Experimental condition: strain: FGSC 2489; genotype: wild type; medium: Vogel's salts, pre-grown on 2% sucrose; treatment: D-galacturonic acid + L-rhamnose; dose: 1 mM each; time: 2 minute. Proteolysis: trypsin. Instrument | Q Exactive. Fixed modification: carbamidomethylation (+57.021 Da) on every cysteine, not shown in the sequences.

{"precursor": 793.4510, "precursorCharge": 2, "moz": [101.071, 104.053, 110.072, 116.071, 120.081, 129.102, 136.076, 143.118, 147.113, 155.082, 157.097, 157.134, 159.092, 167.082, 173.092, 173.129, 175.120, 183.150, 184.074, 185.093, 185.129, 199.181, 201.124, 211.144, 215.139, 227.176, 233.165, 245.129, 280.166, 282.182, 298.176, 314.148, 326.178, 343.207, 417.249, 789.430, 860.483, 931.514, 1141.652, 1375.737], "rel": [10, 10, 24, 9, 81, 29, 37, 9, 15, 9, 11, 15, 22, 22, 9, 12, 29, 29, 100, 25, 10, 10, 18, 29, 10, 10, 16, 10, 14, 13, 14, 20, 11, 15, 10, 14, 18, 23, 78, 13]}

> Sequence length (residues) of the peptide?
Peptide length = 14 residues.

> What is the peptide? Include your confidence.
IPSFPLAAFLWPAR
Conf.: 99%

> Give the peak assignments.
175.120 = y(1) | 343.207 = y(3) | 789.430 = y(6) | 860.483 = y(7) | 931.514 = y(8) | 1141.652 = y(10) | 1375.737 = y(12) | 211.144 = b(2) | 298.176 = b(3) | 326.178 = y(3)-NH3 | 280.166 = b(3)-H2O | 183.150 = a(2) | 157.097 = PS-CO internal | 157.134 = LA-CO internal | 167.082 = PS-H2O internal | 185.093 = PS internal | 185.129 = LA internal | 245.129 = FP internal | 282.182 = PLA internal | 120.081 = F immonium | 159.092 = W immonium